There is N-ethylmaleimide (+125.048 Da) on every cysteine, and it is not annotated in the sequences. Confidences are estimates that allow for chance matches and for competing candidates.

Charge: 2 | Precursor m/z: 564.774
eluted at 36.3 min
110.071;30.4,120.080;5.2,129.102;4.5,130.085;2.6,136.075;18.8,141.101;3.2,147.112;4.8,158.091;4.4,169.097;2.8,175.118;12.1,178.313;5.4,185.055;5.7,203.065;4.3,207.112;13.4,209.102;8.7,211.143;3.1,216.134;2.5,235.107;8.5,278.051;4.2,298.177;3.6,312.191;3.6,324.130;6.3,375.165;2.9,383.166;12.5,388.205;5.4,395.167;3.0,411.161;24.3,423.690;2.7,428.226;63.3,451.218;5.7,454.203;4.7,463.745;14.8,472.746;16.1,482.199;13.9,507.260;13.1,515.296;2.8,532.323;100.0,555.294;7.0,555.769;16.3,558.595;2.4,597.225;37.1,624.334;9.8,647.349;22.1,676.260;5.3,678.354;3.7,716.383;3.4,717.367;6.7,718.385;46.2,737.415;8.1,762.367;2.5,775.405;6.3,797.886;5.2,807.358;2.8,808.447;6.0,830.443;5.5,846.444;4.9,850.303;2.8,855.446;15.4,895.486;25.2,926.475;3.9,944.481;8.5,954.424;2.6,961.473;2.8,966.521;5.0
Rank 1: DSAHADPLFR
Chance of being right: 99%
PTMs: none; Formula: C49H73N15O16; Matched intensity: 68%; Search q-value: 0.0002; Observed mass: 1127.533 Da; Order not shown by the fragments: P7-L8
Interpreted peaks:
532.323: y4
428.226: y7 2+
718.385: y6
597.225: b6
110.071: imm. H
411.161: b4
647.349: y5
555.769: precursor-H2O 2+
855.446: y7
463.745: y8 2+
482.199: b5
507.260: y9 2+
383.166: a4
175.118: y1
209.102: int(AH)
324.130: int(HAD)
185.055: b2-H2O
676.260: b7-H2O
120.080: imm. F
454.203: a5
158.091: y1-NH3
203.065: b2
926.475: y8
211.143: int(PL)
395.167: int(AHAD)
515.296: y4-NH3
807.358: b8
954.424: b9

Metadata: The study's record names Yarrowia lipolytica and Rhodotorula toruloides. Experimental condition: strain: IFO0880; material: cells; method: label-free data-dependent acquisition, Orbitrap Fusion Lumos. Protease used: trypsin. Fragmentation method: HCD.